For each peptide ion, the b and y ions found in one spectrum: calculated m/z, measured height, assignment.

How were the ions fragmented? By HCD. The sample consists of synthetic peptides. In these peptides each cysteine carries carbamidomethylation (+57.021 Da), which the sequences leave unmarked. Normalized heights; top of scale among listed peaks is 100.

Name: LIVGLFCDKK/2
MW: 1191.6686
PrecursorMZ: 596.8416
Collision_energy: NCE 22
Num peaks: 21
147.113 6 y1
227.175 67 b2
275.208 23 y2
326.244 10 b3
383.265 8 b4
390.235 2 y3
405.713 1 y6²⁺
434.223 3 y7²⁺
483.758 100 y8²⁺
496.349 6 b5
540.299 16 y9²⁺
550.265 5 y4
643.418 3 b6
697.334 18 y5
803.448 1 b7
810.418 5 y6
867.439 38 y7
918.475 12 b8
966.508 61 y8
1046.570 3 b9
1079.592 1 y9

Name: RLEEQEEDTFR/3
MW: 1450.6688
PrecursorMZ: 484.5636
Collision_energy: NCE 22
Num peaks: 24
175.119 10 y1
212.121 3 y3²⁺
264.642 3 b4²⁺
269.635 5 y4²⁺
270.192 30 b2
322.187 21 y2
328.672 15 b5²⁺
334.156 3 y5²⁺
393.193 14 b6²⁺
398.677 2 y6²⁺
399.235 49 b3
423.235 35 y3
457.714 3 b7²⁺
462.707 2 y7²⁺
528.278 68 b4
538.262 100 y4
565.752 2 b9²⁺
656.336 70 b5
667.305 86 y5
785.379 40 b6
796.347 47 y6
914.421 2 b7
924.406 2 y7
1029.448 1 b8

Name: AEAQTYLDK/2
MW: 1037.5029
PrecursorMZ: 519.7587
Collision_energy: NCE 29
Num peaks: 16
147.113 27 y1
201.087 76 b2
262.140 13 y2
272.124 10 b3
375.224 10 y3
384.200 3 y6²⁺
400.183 3 b4
419.719 9 y7²⁺
484.240 5 y8²⁺
501.230 6 b5
538.287 14 y4
639.335 36 y5
767.393 25 y6
838.430 100 y7
892.405 4 b8
967.473 5 y8

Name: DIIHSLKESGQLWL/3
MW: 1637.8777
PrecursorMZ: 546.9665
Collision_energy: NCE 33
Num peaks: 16
132.102 100 y1
229.118 11 b2
240.134 1 b4²⁺
318.181 14 y2
342.202 2 b3
468.761 2 b8²⁺
479.261 8 b4
512.277 1 b9²⁺
540.788 2 b10²⁺
566.293 6 b5
604.817 14 b11²⁺
661.359 21 b12²⁺
679.377 8 b6
807.472 2 b7
936.515 2 b8
1208.627 2 b11

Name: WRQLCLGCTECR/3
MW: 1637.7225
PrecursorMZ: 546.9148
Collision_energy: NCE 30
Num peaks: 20
175.119 14 y1
292.669 3 b4²⁺
335.150 22 y2
343.188 7 b2
363.139 7 y5²⁺
372.684 19 b5²⁺
448.192 3 y7²⁺
464.192 22 y3
471.246 14 b3
537.752 9 b8²⁺
565.240 57 y4
584.330 28 b4
725.271 47 y5
726.829 7 y11²⁺
744.361 46 b5
782.292 100 y6
857.445 13 b6
895.376 22 y7
914.466 16 b7
1055.407 3 y8

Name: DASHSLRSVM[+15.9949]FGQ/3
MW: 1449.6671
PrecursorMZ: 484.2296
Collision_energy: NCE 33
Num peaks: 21
147.076 45 y1
187.071 26 b2
204.098 10 y2
274.103 1 b3
351.166 1 y3
384.193 3 b7²⁺
411.162 5 b4
427.709 13 b8²⁺
477.244 49 b9²⁺
477.247 49 y8²⁺
498.194 3 b5
520.763 1 y9²⁺
550.761 100 b10²⁺
611.278 1 b6
624.296 8 b11²⁺
652.806 10 b12²⁺
767.379 1 b7
854.411 1 b8
953.480 3 b9
953.487 3 y8
1100.515 3 b10

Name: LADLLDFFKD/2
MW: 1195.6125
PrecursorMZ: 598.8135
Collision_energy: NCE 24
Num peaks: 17
134.045 20 y1
185.128 100 b2
262.140 17 y2
300.155 33 b3
409.208 10 y3
413.239 18 b4
506.753 20 y8²⁺
526.324 19 b5
542.271 14 y9²⁺
556.277 9 y4
671.304 47 y5
784.388 30 y6
788.419 7 b7
897.472 27 y7
935.487 9 b8
1012.499 88 y8
1083.536 31 y9

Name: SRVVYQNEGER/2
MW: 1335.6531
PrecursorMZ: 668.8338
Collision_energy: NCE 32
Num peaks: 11
175.119 100 y1
244.140 15 b2
361.183 35 y3
442.277 28 b4
604.269 15 y5
732.327 21 y6
895.390 65 y7
976.485 33 b8
994.459 39 y8
1093.527 60 y9
1162.549 39 b10

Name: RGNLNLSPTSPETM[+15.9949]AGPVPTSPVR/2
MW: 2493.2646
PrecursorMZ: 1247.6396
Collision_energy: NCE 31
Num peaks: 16
175.119 80 y1
214.130 12 b2
371.240 43 y3
458.272 57 y4
555.300 33 b5
656.373 53 y6
668.384 47 b6
755.416 81 b7
852.494 20 y8
909.515 52 y9
953.516 27 b9
980.552 39 y10
1040.548 63 b10
1228.635 43 y12
1266.644 100 b12
1838.906 19 b18

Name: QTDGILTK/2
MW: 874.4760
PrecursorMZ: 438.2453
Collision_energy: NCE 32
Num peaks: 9
147.113 64 y1
230.114 2 b2
248.160 100 y2
361.245 79 y3
474.329 8 y4
515.246 1 b5
531.350 50 y5
646.377 49 y6
747.425 13 y7

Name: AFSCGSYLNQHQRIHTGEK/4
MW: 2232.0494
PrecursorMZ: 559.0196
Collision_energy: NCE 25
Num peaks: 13
147.113 1 y1
219.113 15 b2
306.145 2 b3
570.961 2 y14³⁺
589.968 25 y15³⁺
643.311 29 y16³⁺
672.322 100 y17³⁺
674.347 8 y11²⁺
721.345 5 y18³⁺
730.889 6 y12²⁺
812.421 8 y13²⁺
855.937 7 y14²⁺
884.448 43 y15²⁺

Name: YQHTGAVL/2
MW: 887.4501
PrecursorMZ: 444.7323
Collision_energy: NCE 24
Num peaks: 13
132.102 77 y1
231.170 16 y2
292.129 1 b2
329.651 9 b6²⁺
379.185 20 b7²⁺
429.188 6 b3
460.277 1 y5
530.236 4 b4
587.257 3 b5
597.336 4 y6
658.294 83 b6
725.394 1 y7
757.363 100 b7

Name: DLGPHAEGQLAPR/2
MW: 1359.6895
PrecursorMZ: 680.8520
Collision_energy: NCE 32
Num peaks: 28
175.119 6 y1
229.118 7 b2
272.172 23 y2
286.140 5 b3
343.209 14 y3
383.193 3 b4
453.209 1 b9²⁺
456.293 8 y4
489.759 54 y9²⁺
520.251 14 b5
538.286 65 y10²⁺
545.270 1 b11²⁺
566.797 87 y11²⁺
584.352 5 y5
591.289 17 b6
623.339 82 y12²⁺
641.373 42 y6
720.331 10 b7
770.416 61 y7
777.353 1 b8
841.453 100 y8
905.411 9 b9
978.512 32 y9
1018.495 7 b10
1075.564 10 y10
1089.532 12 b11
1132.586 12 y11
1186.585 1 b12

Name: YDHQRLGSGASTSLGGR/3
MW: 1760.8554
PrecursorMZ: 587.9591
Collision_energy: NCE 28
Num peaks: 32
175.119 3 y1
279.098 14 b2
289.162 22 y3
295.666 2 y6²⁺
350.662 13 b5²⁺
402.246 19 y4
407.204 9 b6²⁺
416.156 20 b3
435.714 14 b7²⁺
479.230 22 b8²⁺
489.278 52 y5
507.741 18 b9²⁺
543.260 47 b10²⁺
586.776 33 b11²⁺
590.326 36 y6
609.831 40 y13²⁺
637.300 9 b12²⁺
673.860 100 y14²⁺
677.358 53 y7
680.816 8 b13²⁺
700.316 4 b5
737.358 2 b14²⁺
742.390 66 y15²⁺
748.395 11 y8
799.903 32 y16²⁺
805.416 18 y9
870.422 4 b7
892.448 12 y10
949.470 12 y11
1062.554 5 y12
1085.512 7 b10
1172.544 2 b11